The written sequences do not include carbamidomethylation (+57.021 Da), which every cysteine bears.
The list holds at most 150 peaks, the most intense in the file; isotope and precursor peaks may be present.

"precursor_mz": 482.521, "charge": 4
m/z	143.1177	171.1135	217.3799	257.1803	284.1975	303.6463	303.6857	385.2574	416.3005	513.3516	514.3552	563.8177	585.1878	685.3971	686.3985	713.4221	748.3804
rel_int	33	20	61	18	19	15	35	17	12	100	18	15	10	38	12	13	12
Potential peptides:
1. IGLLNNGTETTKGDPLRK - 90%
Bonds covered: 5 of 17
From protein: Phosphate acyltransferase (plsX, Q8DWL9)
Position in protein: 173-190
Species: Streptococcus mutans
Neutral mass: 1926.055 Da
Residues whose order the peaks leave open: I1-G2, L4-K12, G13-D14, L16-K18
Annotated peaks:
y3: 416.30
y4: 513.35
y4(2+): 257.18
y6: 685.40
b2: 171.11
b3: 284.20
y10-H2O(2+): 563.82
a2: 143.12
y4+i: 514.36
y6+i: 686.40

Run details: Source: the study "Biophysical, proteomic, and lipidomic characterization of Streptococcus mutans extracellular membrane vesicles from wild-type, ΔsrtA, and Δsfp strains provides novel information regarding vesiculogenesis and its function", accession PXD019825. Species: Streptococcus mutans serotype C. Conditions of this sample: material: cytoplasmic membrane; medium: Terleckyj defined medium; genotype: wild type. Proteins were cut into peptides with trypsin. Acquisition was done on Q Exactive HF.